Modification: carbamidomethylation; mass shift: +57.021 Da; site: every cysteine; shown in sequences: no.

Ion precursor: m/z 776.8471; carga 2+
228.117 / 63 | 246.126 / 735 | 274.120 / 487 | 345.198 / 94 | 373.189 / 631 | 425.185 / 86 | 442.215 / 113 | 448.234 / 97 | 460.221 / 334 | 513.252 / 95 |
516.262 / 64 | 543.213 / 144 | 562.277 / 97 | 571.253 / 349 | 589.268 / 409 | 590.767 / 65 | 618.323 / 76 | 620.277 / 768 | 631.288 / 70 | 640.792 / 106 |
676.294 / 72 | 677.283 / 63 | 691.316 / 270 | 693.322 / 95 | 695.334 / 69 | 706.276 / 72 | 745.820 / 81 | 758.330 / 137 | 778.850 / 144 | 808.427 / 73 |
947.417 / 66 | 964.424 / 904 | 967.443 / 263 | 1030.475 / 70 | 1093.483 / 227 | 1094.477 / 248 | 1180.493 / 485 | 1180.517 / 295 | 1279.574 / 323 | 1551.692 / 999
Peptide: CLVSEWSAGDCLR - 99%
PTMs: only the fixed ones | Elemental formula: C64H101N19O22S2 | Precursor mass error: -0.9 ppm | Matched intensity: 68% | Backbone bonds with an ion: 7 of 12 | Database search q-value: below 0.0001 | Protein match: Uncharacterized protein (CCNA_01801, A0A0H3CAC3) | Position in protein: 39-51 | Taxon: Caulobacter vibrioides | Measured neutral mass: 1551.680 Da
Annotation:
a2 246.126
b2 274.120
a3 345.198
b3 373.189
b4-H2O 442.215
y3 448.234
b4 460.221
b5-H2O 571.253
b5 589.268
y10++ 590.767
y5 620.277
y11-H2O++ 631.288
y6 691.316
y8-NH3 947.417
y8 964.424
y9 1093.483
y9 13C 1094.477
y10 1180.493
y11 1279.574

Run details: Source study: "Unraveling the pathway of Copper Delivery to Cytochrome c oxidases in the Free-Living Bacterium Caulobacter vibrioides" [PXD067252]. Sample species: Caulobacter vibrioides NA1000. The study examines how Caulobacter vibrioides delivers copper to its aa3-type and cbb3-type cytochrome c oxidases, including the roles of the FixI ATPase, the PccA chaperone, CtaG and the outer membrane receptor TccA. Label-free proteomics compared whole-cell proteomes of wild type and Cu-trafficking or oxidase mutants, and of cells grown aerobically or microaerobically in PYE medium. The digestion used trypsin. Spectra from timsTOF Pro.